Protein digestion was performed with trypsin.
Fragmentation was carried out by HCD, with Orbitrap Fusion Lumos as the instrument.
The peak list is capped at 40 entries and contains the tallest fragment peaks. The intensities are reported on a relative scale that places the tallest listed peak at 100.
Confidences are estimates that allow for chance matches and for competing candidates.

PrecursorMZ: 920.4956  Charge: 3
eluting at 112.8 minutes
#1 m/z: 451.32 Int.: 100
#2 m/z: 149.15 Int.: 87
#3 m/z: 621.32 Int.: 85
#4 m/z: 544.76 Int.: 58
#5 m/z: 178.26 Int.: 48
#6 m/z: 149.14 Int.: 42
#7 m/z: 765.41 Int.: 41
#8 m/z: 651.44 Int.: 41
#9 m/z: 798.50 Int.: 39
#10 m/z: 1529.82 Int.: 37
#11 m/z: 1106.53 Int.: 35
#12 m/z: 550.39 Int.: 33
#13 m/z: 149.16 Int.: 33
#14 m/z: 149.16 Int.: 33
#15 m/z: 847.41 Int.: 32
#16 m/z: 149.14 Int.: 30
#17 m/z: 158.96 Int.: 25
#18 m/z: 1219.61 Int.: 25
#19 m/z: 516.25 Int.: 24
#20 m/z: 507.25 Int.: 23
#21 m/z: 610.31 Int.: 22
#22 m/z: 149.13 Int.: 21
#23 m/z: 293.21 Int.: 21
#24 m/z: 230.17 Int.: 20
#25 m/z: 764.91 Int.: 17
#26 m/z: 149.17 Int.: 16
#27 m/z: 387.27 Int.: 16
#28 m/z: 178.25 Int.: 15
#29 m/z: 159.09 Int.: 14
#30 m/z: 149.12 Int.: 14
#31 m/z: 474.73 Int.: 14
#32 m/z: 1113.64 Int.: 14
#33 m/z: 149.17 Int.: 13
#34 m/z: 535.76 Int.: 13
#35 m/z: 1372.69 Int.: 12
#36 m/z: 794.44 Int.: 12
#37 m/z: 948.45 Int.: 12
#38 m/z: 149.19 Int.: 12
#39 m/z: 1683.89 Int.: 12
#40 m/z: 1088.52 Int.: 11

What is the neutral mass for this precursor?
Multiplying (m/z − 1.00728) by 3 gives a neutral mass of 2758.465 Da.

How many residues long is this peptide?
It contains 20 residues.

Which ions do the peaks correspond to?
{"451.32": "y1", "550.39": "y2", "651.44": "y3", "798.50": "y4", "1113.64": "y7", "621.32": "b4", "847.41": "b6", "948.45": "b7", "1106.53": "b9", "1219.61": "b10", "1088.52": "b9-H2O", "159.09": "W immonium"}

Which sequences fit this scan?
[+304.2071]-GGSDPETTGIQIWSEVFTVK[+304.2071]
Confidence: confident, 99%